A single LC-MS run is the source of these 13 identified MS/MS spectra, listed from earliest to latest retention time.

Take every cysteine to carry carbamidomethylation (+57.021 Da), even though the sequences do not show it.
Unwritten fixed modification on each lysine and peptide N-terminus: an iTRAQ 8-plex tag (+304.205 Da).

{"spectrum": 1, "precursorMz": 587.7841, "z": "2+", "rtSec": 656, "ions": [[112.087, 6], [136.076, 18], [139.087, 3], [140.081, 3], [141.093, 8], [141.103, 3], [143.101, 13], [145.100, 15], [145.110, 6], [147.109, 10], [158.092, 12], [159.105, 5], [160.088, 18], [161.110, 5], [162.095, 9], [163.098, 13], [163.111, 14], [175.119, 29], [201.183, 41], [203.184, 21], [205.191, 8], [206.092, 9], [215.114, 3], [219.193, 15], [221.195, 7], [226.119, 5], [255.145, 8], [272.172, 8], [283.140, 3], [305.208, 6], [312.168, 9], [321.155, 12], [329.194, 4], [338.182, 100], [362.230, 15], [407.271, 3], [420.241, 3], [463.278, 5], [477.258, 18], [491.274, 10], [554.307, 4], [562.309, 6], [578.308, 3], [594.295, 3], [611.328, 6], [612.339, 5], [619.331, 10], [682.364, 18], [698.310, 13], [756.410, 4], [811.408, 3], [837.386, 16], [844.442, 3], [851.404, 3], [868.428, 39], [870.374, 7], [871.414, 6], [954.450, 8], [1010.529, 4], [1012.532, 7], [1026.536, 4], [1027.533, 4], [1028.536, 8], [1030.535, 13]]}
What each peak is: {"338.182": "y2", "175.119": "y1", "477.258": "b2", "136.076": "immonium Y", "837.386": "b6", "362.230": "b1", "698.310": "y6", "321.155": "y2-NH3", "158.092": "y1-NH3", "112.087": "immonium R-NH3", "578.308": "b3"}
Candidates:
1) GDTSGDYR	98%
Matched intensity: 35% | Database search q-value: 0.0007 | Order not fixed by the main ion series: S4-D6

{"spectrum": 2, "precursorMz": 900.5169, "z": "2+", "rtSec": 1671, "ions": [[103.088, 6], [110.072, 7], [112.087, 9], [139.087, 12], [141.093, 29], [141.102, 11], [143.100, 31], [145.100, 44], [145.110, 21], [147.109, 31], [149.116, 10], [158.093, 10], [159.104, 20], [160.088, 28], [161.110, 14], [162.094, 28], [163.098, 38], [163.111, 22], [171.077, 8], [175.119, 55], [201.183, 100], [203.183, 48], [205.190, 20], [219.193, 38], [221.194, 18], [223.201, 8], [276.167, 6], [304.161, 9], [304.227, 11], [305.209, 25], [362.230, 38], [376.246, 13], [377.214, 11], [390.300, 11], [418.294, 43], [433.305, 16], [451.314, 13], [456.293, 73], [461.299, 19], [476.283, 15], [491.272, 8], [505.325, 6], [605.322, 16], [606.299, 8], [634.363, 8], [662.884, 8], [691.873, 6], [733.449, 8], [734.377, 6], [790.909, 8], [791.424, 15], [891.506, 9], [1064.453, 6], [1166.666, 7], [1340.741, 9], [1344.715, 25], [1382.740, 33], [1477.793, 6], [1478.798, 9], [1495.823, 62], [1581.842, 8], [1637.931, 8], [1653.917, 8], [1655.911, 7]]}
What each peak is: {"175.119": "y1", "418.294": "b1", "1382.740": "y9", "605.322": "y5", "476.283": "y4", "377.214": "y3", "390.300": "a1", "158.093": "y1-NH3", "891.506": "precursor-H2O(2+)", "112.087": "immonium R-NH3", "634.363": "b3", "662.884": "b6(2+)", "1166.666": "y7", "734.377": "y6", "691.873": "y9(2+)", "276.167": "y2", "505.325": "b2"}
Candidates:
1) ISEKEEVTTR	99%
Matched intensity: 20% | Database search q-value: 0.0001 | Order not fixed by the main ion series: none

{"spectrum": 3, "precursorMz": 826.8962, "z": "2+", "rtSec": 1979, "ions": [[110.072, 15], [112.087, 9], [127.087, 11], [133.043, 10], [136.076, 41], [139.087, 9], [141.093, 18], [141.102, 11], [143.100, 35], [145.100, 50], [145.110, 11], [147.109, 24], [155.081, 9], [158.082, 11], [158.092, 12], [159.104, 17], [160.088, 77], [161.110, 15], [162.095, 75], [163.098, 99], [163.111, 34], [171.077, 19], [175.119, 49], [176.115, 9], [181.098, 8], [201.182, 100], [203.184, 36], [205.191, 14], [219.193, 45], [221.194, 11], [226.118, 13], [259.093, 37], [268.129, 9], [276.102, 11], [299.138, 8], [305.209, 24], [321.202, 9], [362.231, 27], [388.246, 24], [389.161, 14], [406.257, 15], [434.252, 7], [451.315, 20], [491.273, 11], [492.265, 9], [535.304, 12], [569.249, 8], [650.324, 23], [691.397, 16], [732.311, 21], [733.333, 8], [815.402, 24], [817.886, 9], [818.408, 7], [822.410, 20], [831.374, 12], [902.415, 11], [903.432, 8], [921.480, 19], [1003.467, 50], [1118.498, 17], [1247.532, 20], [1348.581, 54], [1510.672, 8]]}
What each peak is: {"1003.467": "y8", "175.119": "y1", "136.076": "immonium Y", "305.209": "tag ion", "650.324": "b3", "732.311": "y5", "822.410": "b5", "1247.532": "y10", "921.480": "b6", "1118.498": "y9", "406.257": "b1", "389.161": "y3-NH3", "158.092": "y1-NH3", "831.374": "y6", "535.304": "b2", "902.415": "y7", "133.043": "immonium C(cam)", "817.886": "precursor-H2O(2+)", "112.087": "immonium R-NH3", "569.249": "y4"}
Candidates:
1) TEDTAVYYCAR	99%
Matched intensity: 27% | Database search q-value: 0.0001 | Order not fixed by the main ion series: Y8-A10

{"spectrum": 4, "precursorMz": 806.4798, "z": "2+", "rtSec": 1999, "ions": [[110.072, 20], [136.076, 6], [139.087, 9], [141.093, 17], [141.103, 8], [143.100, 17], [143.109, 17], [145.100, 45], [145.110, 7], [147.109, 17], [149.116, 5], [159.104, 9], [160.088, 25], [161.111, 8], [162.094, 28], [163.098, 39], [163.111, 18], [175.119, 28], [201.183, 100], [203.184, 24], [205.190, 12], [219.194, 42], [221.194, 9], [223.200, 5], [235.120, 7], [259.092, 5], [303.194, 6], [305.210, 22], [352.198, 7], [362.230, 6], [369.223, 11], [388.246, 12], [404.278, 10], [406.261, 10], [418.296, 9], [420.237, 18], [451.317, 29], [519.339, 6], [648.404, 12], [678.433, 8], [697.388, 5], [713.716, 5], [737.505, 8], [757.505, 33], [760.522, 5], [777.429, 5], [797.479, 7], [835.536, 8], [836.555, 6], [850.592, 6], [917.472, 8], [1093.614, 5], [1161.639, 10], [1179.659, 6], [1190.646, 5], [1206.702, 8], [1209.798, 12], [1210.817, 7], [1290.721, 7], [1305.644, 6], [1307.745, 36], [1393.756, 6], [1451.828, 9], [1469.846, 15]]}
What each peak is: {"451.317": "y1", "305.210": "tag ion", "406.261": "b1", "1161.639": "b7", "1206.702": "y7", "835.536": "y4", "797.479": "precursor-H2O(2+)", "519.339": "b2", "777.429": "b4", "1093.614": "y6"}
Candidates:
1) TIEELRDK	90%
Matched intensity: 12% | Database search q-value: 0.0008 | Order not fixed by the main ion series: L5-D7

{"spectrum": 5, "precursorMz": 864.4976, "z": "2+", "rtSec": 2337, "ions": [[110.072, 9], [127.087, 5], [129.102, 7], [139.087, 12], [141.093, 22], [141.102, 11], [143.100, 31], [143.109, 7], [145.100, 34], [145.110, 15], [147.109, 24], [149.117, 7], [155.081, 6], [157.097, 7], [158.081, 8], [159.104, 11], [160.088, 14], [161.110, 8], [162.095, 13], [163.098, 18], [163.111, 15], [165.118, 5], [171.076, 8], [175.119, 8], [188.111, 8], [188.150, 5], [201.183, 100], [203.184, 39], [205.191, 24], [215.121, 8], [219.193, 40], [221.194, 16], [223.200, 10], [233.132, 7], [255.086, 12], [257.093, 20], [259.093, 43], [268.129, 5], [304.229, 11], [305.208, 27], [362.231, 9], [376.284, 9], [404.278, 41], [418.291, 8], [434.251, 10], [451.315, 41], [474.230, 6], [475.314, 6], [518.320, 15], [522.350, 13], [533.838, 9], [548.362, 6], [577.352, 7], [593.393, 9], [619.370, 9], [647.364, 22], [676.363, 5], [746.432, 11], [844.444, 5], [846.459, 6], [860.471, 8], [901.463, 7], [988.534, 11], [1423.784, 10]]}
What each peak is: {"451.315": "y1", "404.278": "b1", "305.208": "tag ion", "647.364": "b3", "518.320": "b2", "522.350": "y2", "746.432": "b4", "988.534": "b6", "376.284": "a1", "593.393": "y3", "619.370": "a3", "860.471": "b5"}
Candidates:
1) VNEVNQFAAK	99%
Matched intensity: 22% | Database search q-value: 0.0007 | Order not fixed by the main ion series: none

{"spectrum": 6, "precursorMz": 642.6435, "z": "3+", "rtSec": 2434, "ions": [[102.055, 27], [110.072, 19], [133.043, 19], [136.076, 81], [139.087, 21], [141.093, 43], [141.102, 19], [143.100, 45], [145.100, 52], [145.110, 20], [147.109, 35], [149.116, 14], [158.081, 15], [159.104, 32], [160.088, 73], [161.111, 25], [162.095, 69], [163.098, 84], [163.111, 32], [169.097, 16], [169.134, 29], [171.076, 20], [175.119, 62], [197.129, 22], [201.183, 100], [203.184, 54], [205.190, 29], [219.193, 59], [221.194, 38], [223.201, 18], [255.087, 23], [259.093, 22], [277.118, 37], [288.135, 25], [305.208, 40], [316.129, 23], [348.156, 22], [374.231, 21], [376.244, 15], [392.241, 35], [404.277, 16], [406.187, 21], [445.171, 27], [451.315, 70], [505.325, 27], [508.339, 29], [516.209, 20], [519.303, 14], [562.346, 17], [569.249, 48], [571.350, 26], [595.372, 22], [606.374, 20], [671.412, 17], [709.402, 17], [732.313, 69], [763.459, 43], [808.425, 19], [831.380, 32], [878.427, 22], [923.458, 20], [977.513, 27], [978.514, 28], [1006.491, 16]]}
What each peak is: {"136.076": "immonium Y", "732.313": "y5", "175.119": "y1", "569.249": "y4", "392.241": "b1", "831.380": "y6", "505.325": "b2", "102.055": "immonium E", "406.187": "y3", "606.374": "b3", "133.043": "immonium C(cam)", "1006.491": "b7-H2O"}
Candidates:
1) SLTSEDSAVYYCAR	99%
Matched intensity: 22% | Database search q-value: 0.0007 | Order not fixed by the main ion series: S4-A8, C12-A13

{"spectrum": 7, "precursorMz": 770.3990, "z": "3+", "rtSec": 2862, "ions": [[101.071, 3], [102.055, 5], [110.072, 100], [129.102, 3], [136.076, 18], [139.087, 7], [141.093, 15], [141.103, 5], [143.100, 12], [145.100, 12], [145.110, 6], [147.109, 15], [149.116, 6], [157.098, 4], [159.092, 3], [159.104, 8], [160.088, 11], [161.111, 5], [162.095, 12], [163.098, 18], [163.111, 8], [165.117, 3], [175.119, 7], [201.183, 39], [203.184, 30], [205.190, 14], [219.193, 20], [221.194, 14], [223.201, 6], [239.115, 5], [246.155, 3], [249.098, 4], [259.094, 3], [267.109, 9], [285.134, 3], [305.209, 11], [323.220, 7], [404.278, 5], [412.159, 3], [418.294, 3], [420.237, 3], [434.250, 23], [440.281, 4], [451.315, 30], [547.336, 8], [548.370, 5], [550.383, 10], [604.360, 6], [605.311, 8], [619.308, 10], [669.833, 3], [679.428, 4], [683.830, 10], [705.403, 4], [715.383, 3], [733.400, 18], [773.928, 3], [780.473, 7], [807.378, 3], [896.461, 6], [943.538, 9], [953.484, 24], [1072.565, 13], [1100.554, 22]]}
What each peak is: {"110.072": "immonium H", "451.315": "y1", "953.484": "b6", "434.250": "b1", "1100.554": "b7", "733.400": "b4", "136.076": "immonium Y", "1072.565": "y6", "305.209": "tag ion", "619.308": "b8(2+)", "683.830": "b9(2+)", "550.383": "y2", "267.109": "int. HE", "943.538": "y5", "547.336": "b2", "780.473": "y4", "604.360": "b3", "896.461": "b5", "102.055": "immonium E", "239.115": "int. HE-CO", "705.403": "a4", "679.428": "y3", "249.098": "int. HE-H2O", "285.134": "int. FH", "715.383": "b4-H2O"}
Candidates:
1) ELGEYGFHEYTEVK	99%
Matched intensity: 52% | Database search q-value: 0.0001 | Order not fixed by the main ion series: none

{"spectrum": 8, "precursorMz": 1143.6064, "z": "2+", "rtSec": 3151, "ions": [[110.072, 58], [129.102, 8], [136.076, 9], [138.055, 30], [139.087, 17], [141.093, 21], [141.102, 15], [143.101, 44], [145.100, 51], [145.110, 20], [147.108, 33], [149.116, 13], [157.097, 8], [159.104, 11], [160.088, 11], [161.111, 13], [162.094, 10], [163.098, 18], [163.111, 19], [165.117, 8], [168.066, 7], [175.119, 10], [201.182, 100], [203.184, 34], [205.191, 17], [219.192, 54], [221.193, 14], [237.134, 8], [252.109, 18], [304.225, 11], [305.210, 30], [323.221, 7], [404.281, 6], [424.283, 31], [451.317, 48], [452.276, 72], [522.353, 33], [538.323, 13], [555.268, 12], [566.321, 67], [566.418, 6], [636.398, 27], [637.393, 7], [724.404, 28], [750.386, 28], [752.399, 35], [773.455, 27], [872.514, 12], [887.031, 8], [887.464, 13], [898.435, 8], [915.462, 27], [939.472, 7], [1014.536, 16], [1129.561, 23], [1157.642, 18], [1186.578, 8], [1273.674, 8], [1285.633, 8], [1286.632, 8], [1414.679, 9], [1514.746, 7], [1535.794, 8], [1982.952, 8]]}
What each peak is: {"452.276": "b1", "566.321": "b2", "110.072": "immonium H", "451.317": "y1", "752.399": "b3", "522.353": "y2", "424.283": "a1", "305.210": "tag ion", "724.404": "a3", "773.455": "y4", "915.462": "b4", "636.398": "y3", "1129.561": "b6", "1157.642": "y8", "252.109": "int. HN", "1014.536": "b5", "887.464": "a4", "538.323": "a2", "872.514": "y5", "136.076": "immonium Y", "1414.679": "b9", "129.102": "int. GV-CO", "1186.578": "b7", "1286.632": "b8 iso1", "237.134": "int. VH", "898.435": "b4-NH3", "1285.633": "b8", "157.097": "int. GV"}
Candidates:
1) FNWYVDGVEVHNAK	99%
Matched intensity: 49% | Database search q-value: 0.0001 | Order not fixed by the main ion series: none

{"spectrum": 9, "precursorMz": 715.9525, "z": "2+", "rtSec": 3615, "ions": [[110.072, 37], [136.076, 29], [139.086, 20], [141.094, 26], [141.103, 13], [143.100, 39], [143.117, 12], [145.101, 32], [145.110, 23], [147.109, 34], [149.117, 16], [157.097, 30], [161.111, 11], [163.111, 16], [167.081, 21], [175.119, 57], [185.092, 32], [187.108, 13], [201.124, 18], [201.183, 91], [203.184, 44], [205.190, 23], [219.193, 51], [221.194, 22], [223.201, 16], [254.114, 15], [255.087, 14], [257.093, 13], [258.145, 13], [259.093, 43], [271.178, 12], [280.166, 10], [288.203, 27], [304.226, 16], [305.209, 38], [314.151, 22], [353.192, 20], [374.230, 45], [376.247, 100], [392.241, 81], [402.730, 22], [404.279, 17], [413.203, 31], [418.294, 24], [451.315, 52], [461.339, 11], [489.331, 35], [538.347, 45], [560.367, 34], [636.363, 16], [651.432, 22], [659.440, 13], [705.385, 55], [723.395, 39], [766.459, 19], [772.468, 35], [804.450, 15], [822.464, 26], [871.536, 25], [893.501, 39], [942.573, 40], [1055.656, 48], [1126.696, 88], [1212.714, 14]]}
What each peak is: {"376.247": "b1", "175.119": "y1", "1055.656": "y11", "942.573": "y10", "772.468": "y8", "489.331": "b2", "560.367": "b3", "288.203": "y2", "871.536": "y9", "258.145": "int. LGS", "659.440": "b4", "271.178": "y2-NH3", "461.339": "a2"}
Candidates:
1) ALAVGGLGSIIR	99%
Matched intensity: 23% | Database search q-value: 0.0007 | Order not fixed by the main ion series: G5-I10
Apparently also in the isolation window: SPFSVAVSPSLDLSK (3+, m/z 714.74): y1 451.315, y2 538.347, b3 636.363, y3 651.432, b4 723.395, y4 766.459, b5 822.464, b6 893.501

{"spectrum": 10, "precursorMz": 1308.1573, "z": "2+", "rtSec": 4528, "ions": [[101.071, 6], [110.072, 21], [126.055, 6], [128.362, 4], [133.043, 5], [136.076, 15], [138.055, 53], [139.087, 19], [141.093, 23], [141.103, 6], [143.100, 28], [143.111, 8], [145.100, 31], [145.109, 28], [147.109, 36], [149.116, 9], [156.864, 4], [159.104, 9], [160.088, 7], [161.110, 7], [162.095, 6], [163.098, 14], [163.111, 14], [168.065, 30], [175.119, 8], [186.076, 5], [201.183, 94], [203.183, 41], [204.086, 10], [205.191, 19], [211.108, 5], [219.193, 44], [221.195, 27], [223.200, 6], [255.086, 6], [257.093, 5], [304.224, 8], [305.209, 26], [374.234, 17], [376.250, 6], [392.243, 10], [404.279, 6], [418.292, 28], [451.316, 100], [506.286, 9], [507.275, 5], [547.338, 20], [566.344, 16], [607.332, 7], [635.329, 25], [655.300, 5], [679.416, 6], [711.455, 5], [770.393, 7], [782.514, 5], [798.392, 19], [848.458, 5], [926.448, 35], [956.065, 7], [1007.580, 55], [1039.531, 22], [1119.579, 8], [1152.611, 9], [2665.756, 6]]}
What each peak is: {"451.316": "y1", "926.448": "b5", "305.209": "tag ion", "635.329": "b3", "1039.531": "b6", "798.392": "b4", "566.344": "y2", "136.076": "immonium Y", "392.243": "b1", "506.286": "b2", "1152.611": "b7", "770.393": "a4", "607.332": "a3", "101.071": "immonium Q", "133.043": "immonium C(cam)"}
Candidates:
1) SNEYQLIDCAQYFLDK	99%
Matched intensity: 27% | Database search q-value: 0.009 | Order not fixed by the main ion series: D8-L14

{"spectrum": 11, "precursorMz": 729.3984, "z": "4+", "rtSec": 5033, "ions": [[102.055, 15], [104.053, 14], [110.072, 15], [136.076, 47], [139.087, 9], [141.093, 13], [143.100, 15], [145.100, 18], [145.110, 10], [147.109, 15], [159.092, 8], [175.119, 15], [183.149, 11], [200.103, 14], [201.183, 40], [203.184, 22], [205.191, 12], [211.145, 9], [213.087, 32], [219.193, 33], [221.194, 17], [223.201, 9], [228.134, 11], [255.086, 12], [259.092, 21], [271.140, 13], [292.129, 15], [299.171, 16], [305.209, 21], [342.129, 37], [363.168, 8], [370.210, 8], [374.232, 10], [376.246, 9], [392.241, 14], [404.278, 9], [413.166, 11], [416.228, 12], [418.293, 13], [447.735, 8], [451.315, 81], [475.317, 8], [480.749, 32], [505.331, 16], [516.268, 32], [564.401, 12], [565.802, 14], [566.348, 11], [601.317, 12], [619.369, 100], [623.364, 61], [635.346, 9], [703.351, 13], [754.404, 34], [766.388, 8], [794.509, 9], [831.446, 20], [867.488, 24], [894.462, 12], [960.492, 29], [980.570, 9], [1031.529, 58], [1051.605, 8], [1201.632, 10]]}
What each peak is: {"619.369": "b3", "451.315": "y1", "623.364": "y3", "1031.529": "b7", "136.076": "immonium Y", "342.129": "int. PDE", "960.492": "b6", "305.209": "tag ion", "831.446": "b5", "505.331": "b2", "299.171": "int. AVQ", "102.055": "immonium E", "292.129": "int. AYG", "104.053": "immonium M", "392.241": "b1", "200.103": "int. GAA", "271.140": "int. QAA", "566.348": "y2", "413.166": "int. PDEA", "1201.632": "b9", "370.210": "int. AAVQ"}
Candidates:
1) SINPDEAVAYGAAVQAAVLM(ox)GDK	90%
Matched intensity: 48% | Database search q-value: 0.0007 | Order not fixed by the main ion series: P4-D5, V8-A9, Y10-M20

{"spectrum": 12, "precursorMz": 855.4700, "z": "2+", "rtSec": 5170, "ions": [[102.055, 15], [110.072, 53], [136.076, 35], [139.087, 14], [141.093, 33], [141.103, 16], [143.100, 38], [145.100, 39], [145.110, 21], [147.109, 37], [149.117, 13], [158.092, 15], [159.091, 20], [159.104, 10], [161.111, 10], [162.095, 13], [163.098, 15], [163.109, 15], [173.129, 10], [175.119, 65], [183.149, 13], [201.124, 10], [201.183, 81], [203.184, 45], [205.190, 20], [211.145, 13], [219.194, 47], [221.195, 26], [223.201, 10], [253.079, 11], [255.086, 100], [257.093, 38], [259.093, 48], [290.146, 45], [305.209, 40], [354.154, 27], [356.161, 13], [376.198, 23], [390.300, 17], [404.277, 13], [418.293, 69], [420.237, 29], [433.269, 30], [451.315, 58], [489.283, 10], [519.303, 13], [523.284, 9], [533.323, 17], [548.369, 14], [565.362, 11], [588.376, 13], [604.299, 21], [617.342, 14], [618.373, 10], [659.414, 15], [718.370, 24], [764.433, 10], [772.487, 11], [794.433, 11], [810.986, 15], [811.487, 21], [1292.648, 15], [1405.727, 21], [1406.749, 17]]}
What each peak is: {"418.293": "b1", "175.119": "y1", "290.146": "y2", "718.370": "y6", "390.300": "a1", "1292.648": "y11", "158.092": "y1-NH3", "565.362": "b2"}
Candidates:
1) IFAQLDSIIDDR	90%
Matched intensity: 16% | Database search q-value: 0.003 | Order not fixed by the main ion series: A3-D6, S7-D10

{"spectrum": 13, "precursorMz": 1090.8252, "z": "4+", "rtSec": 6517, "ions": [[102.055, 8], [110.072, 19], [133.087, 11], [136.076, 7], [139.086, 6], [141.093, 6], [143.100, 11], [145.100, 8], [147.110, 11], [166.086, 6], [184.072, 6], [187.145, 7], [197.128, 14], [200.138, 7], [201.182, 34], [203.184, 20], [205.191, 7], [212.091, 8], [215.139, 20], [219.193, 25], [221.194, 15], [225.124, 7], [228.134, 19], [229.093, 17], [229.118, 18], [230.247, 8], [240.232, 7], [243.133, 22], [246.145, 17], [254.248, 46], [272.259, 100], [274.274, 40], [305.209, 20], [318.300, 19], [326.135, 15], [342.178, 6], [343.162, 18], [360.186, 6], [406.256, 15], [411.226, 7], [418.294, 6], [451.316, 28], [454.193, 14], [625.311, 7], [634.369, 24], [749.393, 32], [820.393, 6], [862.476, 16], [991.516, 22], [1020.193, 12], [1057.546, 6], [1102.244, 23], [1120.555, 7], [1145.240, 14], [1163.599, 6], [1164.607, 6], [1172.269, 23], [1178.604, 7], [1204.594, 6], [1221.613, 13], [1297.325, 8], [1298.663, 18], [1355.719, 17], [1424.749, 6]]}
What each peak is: {"749.393": "b4", "634.369": "b3", "991.516": "b6", "305.209": "tag ion", "228.134": "y2-H2O", "110.072": "immonium H", "343.162": "y3-NH3", "1298.663": "b18(2+)", "229.118": "y2-NH3", "246.145": "y2", "862.476": "b5", "406.256": "b1", "1221.613": "b8", "102.055": "immonium E", "1120.555": "b7", "360.186": "y3", "342.178": "y3-H2O"}
Candidates:
1) TIDDLEETLASAKEENVEIHQTLDQTLLELNNL	90%
Matched intensity: 28% | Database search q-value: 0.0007 | Order not fixed by the main ion series: I2-D3, L9-E18, I19-L30, N32-L33

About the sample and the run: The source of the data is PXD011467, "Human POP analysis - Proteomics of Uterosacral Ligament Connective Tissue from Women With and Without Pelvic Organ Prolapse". Sample from Homo sapiens. Cleaved with trypsin. Instrument for these spectra: Q Exactive.